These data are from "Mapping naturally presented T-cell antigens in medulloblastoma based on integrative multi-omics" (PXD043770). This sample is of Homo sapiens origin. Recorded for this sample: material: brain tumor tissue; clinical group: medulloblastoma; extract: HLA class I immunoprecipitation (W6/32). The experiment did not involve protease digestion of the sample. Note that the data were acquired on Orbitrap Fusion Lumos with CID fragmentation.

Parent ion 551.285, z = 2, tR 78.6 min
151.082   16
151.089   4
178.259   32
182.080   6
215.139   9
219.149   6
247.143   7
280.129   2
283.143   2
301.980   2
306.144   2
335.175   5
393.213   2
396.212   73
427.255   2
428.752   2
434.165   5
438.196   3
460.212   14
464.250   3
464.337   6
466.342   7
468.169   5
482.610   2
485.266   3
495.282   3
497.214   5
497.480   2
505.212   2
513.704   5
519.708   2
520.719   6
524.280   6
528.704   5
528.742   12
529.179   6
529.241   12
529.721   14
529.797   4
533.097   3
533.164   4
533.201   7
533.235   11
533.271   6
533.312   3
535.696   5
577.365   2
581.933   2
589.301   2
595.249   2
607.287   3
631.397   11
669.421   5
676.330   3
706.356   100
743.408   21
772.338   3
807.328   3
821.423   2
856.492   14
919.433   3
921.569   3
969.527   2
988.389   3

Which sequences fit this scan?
{"AYPQFVLTY": "strong"}

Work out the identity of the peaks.
182.080 is y1 | 396.212 is y3 | 495.282 is y4 | 607.287 is b5 | 706.356 is b6

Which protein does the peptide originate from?
Doublecortin domain-containing protein 1 (DCDC1, M0R2J8), residues 767 to 775.

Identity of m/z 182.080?
m/z 182.080: y1, the last residue (Y), charge 1+.

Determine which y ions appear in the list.
y1, y3 and y4.